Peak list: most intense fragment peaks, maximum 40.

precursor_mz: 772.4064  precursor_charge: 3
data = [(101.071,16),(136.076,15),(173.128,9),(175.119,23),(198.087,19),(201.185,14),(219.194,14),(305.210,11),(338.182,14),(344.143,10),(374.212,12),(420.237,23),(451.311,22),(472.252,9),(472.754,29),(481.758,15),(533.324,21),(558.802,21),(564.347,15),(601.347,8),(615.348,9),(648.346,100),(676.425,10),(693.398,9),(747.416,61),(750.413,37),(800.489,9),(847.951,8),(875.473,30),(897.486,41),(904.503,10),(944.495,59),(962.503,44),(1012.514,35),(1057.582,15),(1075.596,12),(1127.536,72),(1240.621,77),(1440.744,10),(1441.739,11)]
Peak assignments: 175.119 y1 | 338.182 y2 | 564.347 y4 | 693.398 y5 | 750.413 y6 | 897.486 y7 | 1012.514 y8 | 1127.536 y9 | 1240.621 y10 | 1440.744 y12 | 420.237 b1 | 533.324 b2 | 648.346 b3 | 747.416 b4 | 875.473 b5 | 962.503 b6 | 1075.596 b7 | 944.495 b6-H2O | 1057.582 b7-H2O | 344.143 IDD internal | 101.071 immonium Q | 136.076 immonium Y | 305.210 intact tag | 1441.739 y12+i
Top candidate: (itraq8)-DIDVQSIIDDFGELIYR
Confidence in the match: secure
Elemental formula: C97[13C]7H163N24[15N]O34; Theoretical neutral mass: 2314.1999 Da; Bond coverage: 15 of 16; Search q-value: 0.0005; Protein match: ABC1 atypical kinase-like domain-containing protein (PTTT1_LOCUS9050, A0A8J9TFT8); Residues: 187-203; Protein's organism: Phaeodactylum tricornutum

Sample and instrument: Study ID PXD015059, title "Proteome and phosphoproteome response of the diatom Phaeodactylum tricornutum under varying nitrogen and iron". The sample was sourced from Phaeodactylum tricornutum. The sample was digested using trypsin. Measurements were performed with LTQ Orbitrap Velos as the instrument.